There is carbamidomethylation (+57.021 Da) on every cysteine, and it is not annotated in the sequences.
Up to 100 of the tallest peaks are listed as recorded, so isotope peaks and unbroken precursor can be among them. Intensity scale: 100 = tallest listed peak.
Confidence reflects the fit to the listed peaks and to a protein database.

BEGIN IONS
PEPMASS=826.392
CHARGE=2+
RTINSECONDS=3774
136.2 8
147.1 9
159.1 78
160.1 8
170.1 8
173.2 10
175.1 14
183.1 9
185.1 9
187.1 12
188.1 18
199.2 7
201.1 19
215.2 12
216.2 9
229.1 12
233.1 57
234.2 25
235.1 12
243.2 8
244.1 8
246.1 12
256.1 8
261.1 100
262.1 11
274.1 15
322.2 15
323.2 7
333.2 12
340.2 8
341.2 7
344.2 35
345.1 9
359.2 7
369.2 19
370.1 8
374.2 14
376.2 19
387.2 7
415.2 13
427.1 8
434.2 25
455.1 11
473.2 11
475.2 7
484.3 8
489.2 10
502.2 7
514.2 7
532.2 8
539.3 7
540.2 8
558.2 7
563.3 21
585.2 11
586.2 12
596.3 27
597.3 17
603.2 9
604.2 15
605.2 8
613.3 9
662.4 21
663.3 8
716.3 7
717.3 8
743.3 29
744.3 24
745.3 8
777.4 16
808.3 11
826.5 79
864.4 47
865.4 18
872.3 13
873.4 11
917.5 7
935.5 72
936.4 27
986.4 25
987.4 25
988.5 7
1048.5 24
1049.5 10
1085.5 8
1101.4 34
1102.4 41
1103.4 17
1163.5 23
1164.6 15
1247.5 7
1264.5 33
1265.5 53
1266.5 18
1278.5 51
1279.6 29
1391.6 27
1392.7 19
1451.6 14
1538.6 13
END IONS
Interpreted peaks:
147.1 → y1
333.2 → y3
434.2 → y4
563.3 → y5
662.4 → y6
777.4 → y7
864.4 → y8
935.5 → y9
1048.5 → y10
1163.5 → y11
1278.5 → y12
1391.6 → y13
261.1 → b2
374.2 → b3
489.2 → b4
604.2 → b5
717.3 → b6
917.5 → y9-18
243.2 → b2-18
586.2 → b5-18
233.1 → a2
605.2 → b5 13C
663.3 → y6 13C
865.4 → y8 13C
936.4 → y9 13C
1049.5 → y10 13C
1164.6 → y11 13C
1279.6 → y12 13C
1392.7 → y13 13C
Peptide call: MEIDDLASN[Deamidated]VETVSK - 0.98
PTMs: deamidation on N9
Theoretical neutral mass: 1650.7658 Da
Explained intensity: 39%
Residues the ladder does not order: M1-E2, V13-S14

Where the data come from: The sample under study is from Homo sapiens. enzyme=trypsin. Precursors were fragmented using HCD; instrument: Orbitrap Fusion Lumos. Fragment masses are of low resolution, good to about 0.5 m/z.